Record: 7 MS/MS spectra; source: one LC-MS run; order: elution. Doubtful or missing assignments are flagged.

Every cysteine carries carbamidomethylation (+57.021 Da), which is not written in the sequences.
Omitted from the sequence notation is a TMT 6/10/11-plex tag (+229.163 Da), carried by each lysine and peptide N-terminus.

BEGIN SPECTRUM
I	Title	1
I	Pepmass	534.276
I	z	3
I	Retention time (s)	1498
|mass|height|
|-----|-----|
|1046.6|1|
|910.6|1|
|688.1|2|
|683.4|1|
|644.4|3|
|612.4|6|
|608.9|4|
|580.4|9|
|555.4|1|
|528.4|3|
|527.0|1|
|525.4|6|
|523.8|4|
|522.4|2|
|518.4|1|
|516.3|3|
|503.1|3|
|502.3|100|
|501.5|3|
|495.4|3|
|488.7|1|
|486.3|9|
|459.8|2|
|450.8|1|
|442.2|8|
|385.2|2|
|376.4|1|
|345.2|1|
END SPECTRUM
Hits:
1. GVSSQETAGIGASAH: 90%
Molecular formula: C63[13C]4H110N19[15N]O25 | Calculated monoisotopic mass: 1599.8056 Da | Intensity explained: 29% | Neutral mass: 1599.806 Da | Peptide ends: one end was not made by the enzyme | Order not fixed by the main ion series: G1-T7, S13-H15
Labelled peaks: 385.2 = y4, 442.2 = y5, 459.8 = b7++, 486.3 = b8-H2O++, 495.4 = b8++, 523.8 = b9++, 528.4 = p-H2O+++, 555.4 = y6, 580.4 = b10++, 612.4 = y7, 644.4 = b12++, 683.4 = y8, 1046.6 = b9

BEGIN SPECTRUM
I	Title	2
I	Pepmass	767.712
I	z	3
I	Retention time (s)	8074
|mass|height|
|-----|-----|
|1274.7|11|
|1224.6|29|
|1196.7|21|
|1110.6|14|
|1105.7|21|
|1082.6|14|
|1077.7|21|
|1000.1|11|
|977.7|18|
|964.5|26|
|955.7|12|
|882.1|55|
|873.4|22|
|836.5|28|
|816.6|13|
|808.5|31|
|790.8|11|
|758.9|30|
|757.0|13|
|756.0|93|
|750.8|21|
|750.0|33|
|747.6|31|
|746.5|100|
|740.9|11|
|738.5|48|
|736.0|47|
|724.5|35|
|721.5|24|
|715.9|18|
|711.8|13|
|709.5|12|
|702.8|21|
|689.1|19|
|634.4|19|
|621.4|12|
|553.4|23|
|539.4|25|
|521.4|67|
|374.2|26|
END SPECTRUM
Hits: no peptide assigned
Neutral mass: 2300.114 Da

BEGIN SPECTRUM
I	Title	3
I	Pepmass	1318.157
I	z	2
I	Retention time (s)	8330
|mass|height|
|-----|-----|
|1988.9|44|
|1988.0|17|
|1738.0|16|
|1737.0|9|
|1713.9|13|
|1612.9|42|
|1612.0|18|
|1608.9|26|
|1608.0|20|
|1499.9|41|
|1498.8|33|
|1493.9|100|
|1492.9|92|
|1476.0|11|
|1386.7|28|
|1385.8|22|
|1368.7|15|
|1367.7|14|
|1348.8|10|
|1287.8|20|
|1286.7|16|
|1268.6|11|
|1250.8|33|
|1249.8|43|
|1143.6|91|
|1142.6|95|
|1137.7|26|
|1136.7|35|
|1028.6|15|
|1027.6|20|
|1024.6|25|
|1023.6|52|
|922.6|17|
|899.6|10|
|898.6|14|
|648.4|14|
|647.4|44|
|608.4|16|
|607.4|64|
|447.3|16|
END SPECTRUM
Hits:
1. VYDYQEDGSVLLTCDAEAK picked at isotope +1: 99%
Molecular formula: C109[13C]8H182N24[15N]2O40S | Calculated monoisotopic mass: 2633.2936 Da | Intensity explained: 74% | Neutral mass: 2634.299 Da (M+1 peak) | Order not fixed by the main ion series: V1-D3, Y4-Q5, G8-S9, C14-D15, A16-E17, A18-K19
Labelled peaks: 447.3 = y2, 607.4 = b3, 608.4 = b3 isotope, 647.4 = y4, 648.4 = y4 isotope, 898.6 = b5, 899.6 = b5 isotope, 922.6 = y6, 1023.6 = y7, 1024.6 = y7 isotope, 1027.6 = b6, 1028.6 = b6 isotope, 1136.7 = y8, 1137.7 = y8 isotope, 1142.6 = b7, 1249.8 = y9, 1250.8 = y9 isotope, 1268.6 = b9-H2O, 1286.7 = b9, 1348.8 = y10, 1367.7 = b10-H2O, 1368.7 = b10-NH3, 1385.8 = b10, 1476.0 = y12-NH3, 1492.9 = y12, 1493.9 = y12 isotope, 1498.8 = b11, 1608.0 = y13, 1612.0 = b12, 1737.0 = y14, 1988.0 = b15

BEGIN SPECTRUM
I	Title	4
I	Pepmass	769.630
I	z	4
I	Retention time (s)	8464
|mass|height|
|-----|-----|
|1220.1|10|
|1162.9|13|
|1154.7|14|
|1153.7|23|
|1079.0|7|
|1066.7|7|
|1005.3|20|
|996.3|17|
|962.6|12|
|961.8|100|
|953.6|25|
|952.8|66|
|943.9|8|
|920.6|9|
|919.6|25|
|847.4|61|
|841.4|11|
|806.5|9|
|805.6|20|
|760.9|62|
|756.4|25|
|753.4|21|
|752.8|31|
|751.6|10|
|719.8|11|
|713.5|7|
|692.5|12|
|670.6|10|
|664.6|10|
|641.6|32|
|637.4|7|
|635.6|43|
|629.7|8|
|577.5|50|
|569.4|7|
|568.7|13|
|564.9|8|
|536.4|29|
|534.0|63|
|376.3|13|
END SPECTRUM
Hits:
1. EIYGINFSPN(deam)GYHIATGSGDNTCK picked at isotope +1: 60%
2. EIYGINFSPNGYHIATGSGDN(deam)TCK picked at isotope +1: 25%
Neutral mass: 3074.491 Da (M+1 peak)
Labelled peaks under the best match: 376.3 = y1 or y4++, 534.0 = b7++, 536.4 = y2, 577.5 = b8++, 637.4 = y3, 641.6 = y16+++, 670.6 = y17+++, 692.5 = b4, 719.8 = y18+++, 805.6 = b5, 806.5 = b5 isotope, 919.6 = b6, 920.6 = b6 isotope, 961.8 = y16++, 1005.3 = y17++, 1066.7 = b7, 1153.7 = b8, 1154.7 = b8 isotope, 1162.9 = b20++

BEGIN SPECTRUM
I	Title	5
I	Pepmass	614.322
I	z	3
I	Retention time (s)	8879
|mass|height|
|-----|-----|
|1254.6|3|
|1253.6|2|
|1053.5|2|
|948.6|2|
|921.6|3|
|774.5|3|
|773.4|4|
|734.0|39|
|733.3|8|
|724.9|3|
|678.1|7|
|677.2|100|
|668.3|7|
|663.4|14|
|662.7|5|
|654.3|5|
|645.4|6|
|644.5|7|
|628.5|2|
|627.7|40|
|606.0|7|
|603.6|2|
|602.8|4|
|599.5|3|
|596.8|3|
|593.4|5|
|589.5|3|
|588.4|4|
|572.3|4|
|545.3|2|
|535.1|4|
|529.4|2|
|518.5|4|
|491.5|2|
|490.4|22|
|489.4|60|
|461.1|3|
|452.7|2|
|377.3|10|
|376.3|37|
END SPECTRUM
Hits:
1. SNNVEM(ox)DW(diox)VLK: 85%
Molecular formula: C74[13C]8H131N17[15N]2O26S | Calculated monoisotopic mass: 1839.9442 Da | Intensity explained: 70% | Neutral mass: 1839.944 Da | Order not fixed by the main ion series: S1-N3
Labelled peaks: 376.3 = y1, 377.3 = y1 isotope, 489.4 = y2, 490.4 = y2 isotope, 518.5 = b7++, 535.1 = y6++, 545.3 = b3, 588.4 = y3, 599.5 = y7++, 627.7 = b8++, 644.5 = b4, 677.2 = b9++, 733.3 = b10++, 773.4 = b5, 921.6 = y5, 1253.6 = b8

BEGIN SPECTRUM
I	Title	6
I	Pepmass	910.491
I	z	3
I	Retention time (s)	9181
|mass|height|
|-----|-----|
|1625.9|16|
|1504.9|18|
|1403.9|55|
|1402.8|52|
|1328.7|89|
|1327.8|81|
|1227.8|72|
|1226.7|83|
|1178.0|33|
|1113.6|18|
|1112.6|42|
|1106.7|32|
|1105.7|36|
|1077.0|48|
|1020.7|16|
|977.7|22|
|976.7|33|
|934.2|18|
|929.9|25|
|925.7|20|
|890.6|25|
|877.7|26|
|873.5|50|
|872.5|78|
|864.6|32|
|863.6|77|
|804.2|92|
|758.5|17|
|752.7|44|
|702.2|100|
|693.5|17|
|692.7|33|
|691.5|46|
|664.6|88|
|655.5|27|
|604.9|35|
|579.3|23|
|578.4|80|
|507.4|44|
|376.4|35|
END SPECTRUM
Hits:
1. SNVNNNPGSITPTVELN(deam)GLAMK: 95%
Molecular formula: C111[13C]8H199N29[15N]2O39S | Calculated monoisotopic mass: 2728.4471 Da | Intensity explained: 80% | Neutral mass: 2728.451 Da | Order not fixed by the main ion series: S1-N5, P7-I10, P12-V14, N17-G18
Labelled peaks: 376.4 = y1, 507.4 = y2, 578.4 = y3, 579.3 = y3 isotope, 655.5 = b11-H2O++, 664.6 = b11++, 691.5 = y4, 702.2 = y11++, 752.7 = y12++, 758.5 = b5, 804.2 = b14-H2O++, 863.6 = y6, 864.6 = y6 isotope, 872.5 = b6, 873.5 = b6 isotope, 877.7 = b15++, 929.9 = y16++, 934.2 = b16++, 976.7 = y7, 977.7 = y7 isotope, 1077.0 = b19++, 1105.7 = y8, 1178.0 = b21++, 1226.7 = b10, 1227.8 = b10 isotope, 1327.8 = b11, 1402.8 = y11, 1403.9 = y11 isotope

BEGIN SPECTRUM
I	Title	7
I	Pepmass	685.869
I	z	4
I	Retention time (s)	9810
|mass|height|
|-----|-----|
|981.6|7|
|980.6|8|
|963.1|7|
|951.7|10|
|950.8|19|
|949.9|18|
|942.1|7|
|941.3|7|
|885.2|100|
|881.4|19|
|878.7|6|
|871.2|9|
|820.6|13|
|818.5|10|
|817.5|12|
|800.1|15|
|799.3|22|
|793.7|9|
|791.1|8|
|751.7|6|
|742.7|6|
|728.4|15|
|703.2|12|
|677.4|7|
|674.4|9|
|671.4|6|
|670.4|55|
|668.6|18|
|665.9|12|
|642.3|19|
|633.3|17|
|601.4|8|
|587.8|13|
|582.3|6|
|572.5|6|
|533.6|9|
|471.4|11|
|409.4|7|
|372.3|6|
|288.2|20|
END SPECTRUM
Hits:
1. DSNSLAYYNM(ox)ANGAVIHLALK picked at isotope +1: 30%
Neutral mass: 2739.447 Da (M+1 peak)
Labelled peaks: 471.4 = y2-H2O, 587.8 = y14+++, 633.3 = b4, 668.6 = y11++, 703.2 = b10++ or y17+++, 728.4 = b5-H2O, 799.3 = y13++ or y20+++, 817.5 = b6, 980.6 = b7

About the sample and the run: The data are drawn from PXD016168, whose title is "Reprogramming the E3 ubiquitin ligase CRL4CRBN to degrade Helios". The sample was obtained from Homo sapiens. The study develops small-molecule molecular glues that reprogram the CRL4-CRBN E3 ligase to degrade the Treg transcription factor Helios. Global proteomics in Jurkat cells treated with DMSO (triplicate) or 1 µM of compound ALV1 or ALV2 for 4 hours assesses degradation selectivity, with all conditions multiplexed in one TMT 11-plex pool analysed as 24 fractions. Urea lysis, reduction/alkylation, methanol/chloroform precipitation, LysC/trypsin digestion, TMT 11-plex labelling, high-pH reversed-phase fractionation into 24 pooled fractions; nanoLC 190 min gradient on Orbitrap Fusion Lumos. Digested with trypsin. Mass spectrometer Orbitrap Fusion Lumos, fragmentation CID. Expect fragment mass errors of up to 0.5 m/z.